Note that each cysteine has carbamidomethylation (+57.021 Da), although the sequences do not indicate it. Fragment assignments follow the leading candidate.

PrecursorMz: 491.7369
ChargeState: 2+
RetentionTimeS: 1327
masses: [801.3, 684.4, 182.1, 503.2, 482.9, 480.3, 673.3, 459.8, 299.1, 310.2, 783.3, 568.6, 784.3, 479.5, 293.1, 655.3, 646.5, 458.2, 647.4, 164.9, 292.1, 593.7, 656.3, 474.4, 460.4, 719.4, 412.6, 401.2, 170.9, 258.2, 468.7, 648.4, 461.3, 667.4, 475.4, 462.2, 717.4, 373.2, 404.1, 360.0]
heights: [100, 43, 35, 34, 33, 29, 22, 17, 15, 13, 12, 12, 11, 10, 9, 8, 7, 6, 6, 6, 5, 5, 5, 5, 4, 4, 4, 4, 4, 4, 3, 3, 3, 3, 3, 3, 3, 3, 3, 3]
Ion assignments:
mz,ion
182.1,y(1)
292.1,y(2)-H2O
293.1,y(2)-NH3
299.1,b(3)
310.2,y(2)
480.3,y(4)
482.9,prec-H2O++
503.2,b(5)
655.3,b(7)-H2O
673.3,b(7)
684.4,y(6)
783.3,b(8)-H2O
801.3,b(8)
Proposed peptides:
1. GIQGM(+15.99)GLQY, probability 99%
Modified residues: oxidation on M5
Formula: C42H67N11O14S
Calculated mass: 981.4590 Da
Precursor mass error: +0.3 ppm
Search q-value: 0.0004
Peptide ends: one end was not made by the enzyme

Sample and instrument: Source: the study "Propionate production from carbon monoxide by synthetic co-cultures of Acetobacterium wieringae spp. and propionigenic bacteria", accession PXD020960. The study's record names Acetobacterium wieringae and Anaerotignum neopropionicum DSM 3847. Conditions of this sample: strain: Acetobacterium wieringae strain JM + Anaerotignum neopropionicum DSM 3847; material: cell pellet; treatment: carbon monoxide with 20 mM acetate; medium: basal medium with 1 mM formate, 0.1 g/L yeast extract, 20 mM acetate, CO/N2/CO2 (50:30:20) headspace; time: day 4; extract: SDS lysate, in-gel trypsin digest; fraction: gel slice 2. The proteins were cleaved with trypsin. Fragmentation by CID; spectra measured on LTQ Orbitrap. Low-resolution MS/MS; allow 0.5 m/z on fragment masses.